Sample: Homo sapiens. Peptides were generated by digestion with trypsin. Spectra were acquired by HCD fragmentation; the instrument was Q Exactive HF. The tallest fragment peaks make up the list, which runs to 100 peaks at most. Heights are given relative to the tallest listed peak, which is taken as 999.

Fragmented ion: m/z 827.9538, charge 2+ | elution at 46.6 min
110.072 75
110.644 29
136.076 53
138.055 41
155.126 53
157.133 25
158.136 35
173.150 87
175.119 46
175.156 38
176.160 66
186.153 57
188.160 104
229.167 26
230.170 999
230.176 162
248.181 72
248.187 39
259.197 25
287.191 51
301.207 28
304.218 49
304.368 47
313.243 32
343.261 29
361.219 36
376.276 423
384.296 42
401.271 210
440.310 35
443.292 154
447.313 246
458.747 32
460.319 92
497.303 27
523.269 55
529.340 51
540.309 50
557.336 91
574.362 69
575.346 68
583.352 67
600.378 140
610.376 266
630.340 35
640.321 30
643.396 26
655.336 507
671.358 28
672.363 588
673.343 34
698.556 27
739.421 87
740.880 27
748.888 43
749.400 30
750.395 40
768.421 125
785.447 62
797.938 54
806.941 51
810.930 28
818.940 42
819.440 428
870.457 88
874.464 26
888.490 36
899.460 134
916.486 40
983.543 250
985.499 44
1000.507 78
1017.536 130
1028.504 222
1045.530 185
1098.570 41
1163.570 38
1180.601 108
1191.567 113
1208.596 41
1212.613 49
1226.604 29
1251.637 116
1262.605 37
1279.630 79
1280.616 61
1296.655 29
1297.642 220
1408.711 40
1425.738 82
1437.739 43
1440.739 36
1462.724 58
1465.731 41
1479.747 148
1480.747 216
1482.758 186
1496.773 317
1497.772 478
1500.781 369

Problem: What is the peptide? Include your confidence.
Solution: [+229.1629]-GRNDLMEYAK[+229.1629]
Est. probability: 0.99
Alternatives: none found

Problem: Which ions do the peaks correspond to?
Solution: y(1) (376.276), y(2) (447.313), y(3) (610.376), y(4) (739.421), y(5) (870.457), y(6) (983.543), y(7) (1098.570), y(8) (1212.613), b(1) (287.191), b(2) (443.292), b(3) (557.336), b(4) (672.363), b(5) (785.447), b(6) (916.486), b(6)++ (458.747), b(7) (1045.530), b(7)++ (523.269), b(8) (1208.596), b(9) (1279.630), b(9)++ (640.321), b(3)-NH3 (540.309), b(4)-NH3 (655.336), b(5)-NH3 (768.421), b(6)-NH3 (899.460), b(7)-NH3 (1028.504), b(8)-NH3 (1191.567), b(9)-NH3 (1262.605), a(1) (259.197), a(3) (529.340), a(6) (888.490), a(7) (1017.536), a(8) (1180.601), a(9) (1251.637), precursor-H2O++ (818.940), precursor-NH3++ (819.440), imm. Y (136.076), whole tag (230.170)

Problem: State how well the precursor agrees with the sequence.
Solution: Error +1.0 ppm vs. calculated m/z 827.9530.